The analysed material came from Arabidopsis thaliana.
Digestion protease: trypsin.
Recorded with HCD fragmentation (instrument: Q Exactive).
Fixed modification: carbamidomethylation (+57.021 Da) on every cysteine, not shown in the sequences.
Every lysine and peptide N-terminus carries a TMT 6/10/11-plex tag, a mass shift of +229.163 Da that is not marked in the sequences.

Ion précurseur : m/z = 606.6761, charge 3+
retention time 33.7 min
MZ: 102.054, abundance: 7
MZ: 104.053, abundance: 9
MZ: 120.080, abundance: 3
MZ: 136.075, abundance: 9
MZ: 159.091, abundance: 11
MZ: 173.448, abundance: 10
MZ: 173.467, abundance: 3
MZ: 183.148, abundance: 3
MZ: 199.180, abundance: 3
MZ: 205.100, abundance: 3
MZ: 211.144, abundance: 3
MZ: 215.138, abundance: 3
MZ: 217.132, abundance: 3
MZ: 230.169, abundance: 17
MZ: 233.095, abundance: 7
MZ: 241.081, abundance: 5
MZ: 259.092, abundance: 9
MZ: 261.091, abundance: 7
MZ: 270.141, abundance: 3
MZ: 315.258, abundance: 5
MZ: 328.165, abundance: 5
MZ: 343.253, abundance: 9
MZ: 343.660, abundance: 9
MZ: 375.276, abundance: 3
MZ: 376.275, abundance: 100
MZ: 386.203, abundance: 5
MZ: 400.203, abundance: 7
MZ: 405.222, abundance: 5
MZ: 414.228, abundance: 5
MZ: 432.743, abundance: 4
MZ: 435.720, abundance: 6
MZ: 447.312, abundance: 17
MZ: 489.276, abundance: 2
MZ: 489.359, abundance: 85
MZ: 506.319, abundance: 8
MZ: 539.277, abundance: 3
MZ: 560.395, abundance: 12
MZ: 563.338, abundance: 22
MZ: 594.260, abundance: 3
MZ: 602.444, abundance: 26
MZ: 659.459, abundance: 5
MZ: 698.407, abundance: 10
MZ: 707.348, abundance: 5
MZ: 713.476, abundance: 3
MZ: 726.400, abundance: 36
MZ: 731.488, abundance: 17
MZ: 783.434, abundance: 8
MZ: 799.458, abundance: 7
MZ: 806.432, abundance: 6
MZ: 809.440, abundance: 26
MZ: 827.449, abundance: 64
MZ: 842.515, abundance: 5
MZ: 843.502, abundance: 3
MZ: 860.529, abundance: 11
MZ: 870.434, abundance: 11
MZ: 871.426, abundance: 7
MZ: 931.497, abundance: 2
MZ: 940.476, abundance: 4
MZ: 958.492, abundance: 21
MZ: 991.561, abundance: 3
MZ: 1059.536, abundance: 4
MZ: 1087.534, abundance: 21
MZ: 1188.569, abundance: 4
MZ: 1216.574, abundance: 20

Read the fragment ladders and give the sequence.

Since the precursor at m/z 606.6761 has charge 3+, its neutral mass is 1817.006 Da.

y series | from C-terminus | start H2O + H+ (19.018):
y1 376.275: +357.257 = K(+229.16)
y2 489.359: +113.084 = L/I
y3 602.444: +113.085 = L/I
y4 731.488: +129.044 = E
y5 860.529: +129.041 = E
y6 991.561: +131.032 = M
From the final y ion to the whole peptide (MH+): 826.45 = a gap, left open

b ions in order from the N-terminus, measured from a proton (1.007):
b1 343.253: +342.246 = L/I with the terminal +229.16
b2 506.319: +163.066 = Y
b3 563.338: +57.019 = G
b4 726.400: +163.062 = Y
b5 827.449: +101.049 = T
b6 958.492: +131.043 = M
b7 1087.534: +129.042 = E
b8 1216.574: +129.040 = E
Spacing between the final b ion and MH+ minus water: 583.43 = a gap, left open

The peptide in the match is LYGYTMEELIK, at 1817.005 Da by calculation. The masses do not tell L from I, so that choice is not read from the ladders.

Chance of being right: 99%
Fragment matches:
- y(1), 376.275
- y(2), 489.359
- y(3), 602.444
- y(4), 731.488
- y(5), 860.529
- y(6), 991.561
- b(1), 343.253
- b(2), 506.319
- b(3), 563.338
- b(4), 726.400
- b(5), 827.449
- b(6), 958.492
- b(7), 1087.534
- b(8), 1216.574
- y(4)-H2O, 713.476
- y(5)-H2O, 842.515
- y(5)-NH3, 843.502
- b(5)-H2O, 809.440
- b(6)-H2O, 940.476
- a(1), 315.258
- a(4), 698.407
- a(5), 799.458
- a(7), 1059.536
- internal TM-CO, 205.100
- internal TM, 233.095
- internal EE-H2O, 241.081
- internal EE, 259.092
- internal ME, 261.091
- imm E, 102.054
- imm M, 104.053
- imm Y, 136.075
- whole tag, 230.169